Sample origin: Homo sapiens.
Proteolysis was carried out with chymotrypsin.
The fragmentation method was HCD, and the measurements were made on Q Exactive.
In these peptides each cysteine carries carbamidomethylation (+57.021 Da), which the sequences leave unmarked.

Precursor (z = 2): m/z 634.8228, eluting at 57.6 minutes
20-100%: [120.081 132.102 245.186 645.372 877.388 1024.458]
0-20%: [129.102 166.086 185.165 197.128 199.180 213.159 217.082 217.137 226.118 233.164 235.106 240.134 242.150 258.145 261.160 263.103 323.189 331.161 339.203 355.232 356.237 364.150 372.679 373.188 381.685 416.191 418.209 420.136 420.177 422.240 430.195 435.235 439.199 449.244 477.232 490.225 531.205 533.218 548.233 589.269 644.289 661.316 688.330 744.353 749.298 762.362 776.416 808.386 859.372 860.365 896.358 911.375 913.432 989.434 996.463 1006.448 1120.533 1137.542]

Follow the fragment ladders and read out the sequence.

A neutral mass of 1267.631 Da follows from the precursor at m/z 634.8228 with charge 2+.

b ions, from the N-terminus, starting at a proton (1.007):
b? 420.177: +419.170 = a gap (residues unknown)
b? 548.233: +128.056 = Q
b? 661.316: +113.083 = L/I
b? 762.362: +101.046 = T
b? 877.388: +115.026 = D
b? 1024.458: +147.070 = F
b? 1137.542: +113.084 = L/I
Going from the last b ion to the whole peptide (MH+ minus water): 113.09 = L/I

Sequence with mass gaps: <gap 419.170>QLTDFLL. Mass does not tell L from I, so L stands for either.

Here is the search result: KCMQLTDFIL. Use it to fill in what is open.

419.170: KC(cam)M, 419.166 by calculation
Total: 1267.630 Da calculated, 1267.631 Da from the precursor.

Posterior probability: 0.99
Fragment ions: 132.10 -> y1 +L, 245.19 -> y2 +I, 420.18 -> b3 +KCM, 548.23 -> b4 +Q, 661.32 -> b5 +L, 331.16 -> b5++, 762.36 -> b6 +T, 381.69 -> b6++, 877.39 -> b7 +D, 439.20 -> b7++, 1024.46 -> b8 +F, 1137.54 -> b9 +I, 531.21 -> b4-NH3, 644.29 -> b5-NH3, 744.35 -> b6-H2O, 372.68 -> b6-H2O++, 859.37 -> b7-H2O, 860.37 -> b7-NH3, 430.20 -> b7-H2O++, 1006.45 -> b8-H2O, 996.46 -> a8, 217.08 -> internal TD, 233.16 -> internal FI-CO, 235.11 -> internal DF-CO, 242.15 -> internal QL, 261.16 -> internal FI, 263.10 -> internal DF, 364.15 -> internal TDF, 373.19 -> internal MQL, 420.14 -> internal CMQ, 477.23 -> internal LTDF, 533.22 -> internal CMQL, 120.08 -> immonium F